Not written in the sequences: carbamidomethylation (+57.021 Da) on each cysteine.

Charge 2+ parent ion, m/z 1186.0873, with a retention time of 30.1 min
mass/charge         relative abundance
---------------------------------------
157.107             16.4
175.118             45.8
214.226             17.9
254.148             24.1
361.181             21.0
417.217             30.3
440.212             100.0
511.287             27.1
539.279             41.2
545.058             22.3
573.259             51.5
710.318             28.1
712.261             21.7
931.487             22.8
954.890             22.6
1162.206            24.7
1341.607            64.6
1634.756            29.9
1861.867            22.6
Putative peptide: [Delta:H(2)C(2)]-GGLEGVVVGHVLTCEKHPDADR, probability 0.40; or anything else, probability 0.60
Precursor neutral mass: 2370.160 Da
Labelled peaks: 440.212 b5, 1341.607 y11, 573.259 y5, 175.118 y1, 539.279 b6, 1634.756 y14, 710.318 y6, 511.287 a6, 254.148 b3, 931.487 b10, 361.181 y3, 157.107 y1-H2O

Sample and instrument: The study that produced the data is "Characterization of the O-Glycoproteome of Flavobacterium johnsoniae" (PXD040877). The origin of the sample is Flavobacterium johnsoniae UW101. Conditions of this sample: strain: UW101; material: soluble fraction; extract: SDS-PAGE gel bands, trypsin digest. Digestion: trypsin. MS instrument: Orbitrap Fusion Lumos.